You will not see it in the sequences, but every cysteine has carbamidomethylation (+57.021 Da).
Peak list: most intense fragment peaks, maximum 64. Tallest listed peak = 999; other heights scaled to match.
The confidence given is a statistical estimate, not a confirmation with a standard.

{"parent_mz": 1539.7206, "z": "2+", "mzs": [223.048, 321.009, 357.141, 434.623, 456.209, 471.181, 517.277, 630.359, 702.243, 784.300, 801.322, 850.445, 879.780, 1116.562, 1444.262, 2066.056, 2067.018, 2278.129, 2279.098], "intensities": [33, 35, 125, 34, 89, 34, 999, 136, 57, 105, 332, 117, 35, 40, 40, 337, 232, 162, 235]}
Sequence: ACNPGSDVPDPGTNFVMLENIGYIPSWK (prob. 0.60); none of these (prob. 0.40)
Observed mass: 3077.427 Da
Peaks accounted for:
- y4, 517.277
- y5, 630.359
- y7, 850.445
- y18, 2066.056
- y20, 2278.129
- b7, 702.243
- b8, 801.322
- b8-NH3, 784.300
- int. PGSD, 357.141
- int. PGSDV, 456.209

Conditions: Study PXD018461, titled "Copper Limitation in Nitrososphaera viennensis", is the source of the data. The biological material was derived from Nitrososphaera viennensis EN76. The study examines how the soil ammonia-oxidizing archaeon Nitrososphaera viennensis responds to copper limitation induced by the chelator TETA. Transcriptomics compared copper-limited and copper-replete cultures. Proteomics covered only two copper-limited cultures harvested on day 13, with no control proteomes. Sample conditions: strain: EN76; material: cells; treatment: copper limitation (TETA chelator); time: 13 days; extract: TRIzol protein extract. Cleaved with trypsin. Instrument used: Q Exactive Plus. The software merged each recognised isotope cluster into one peak at charge 1.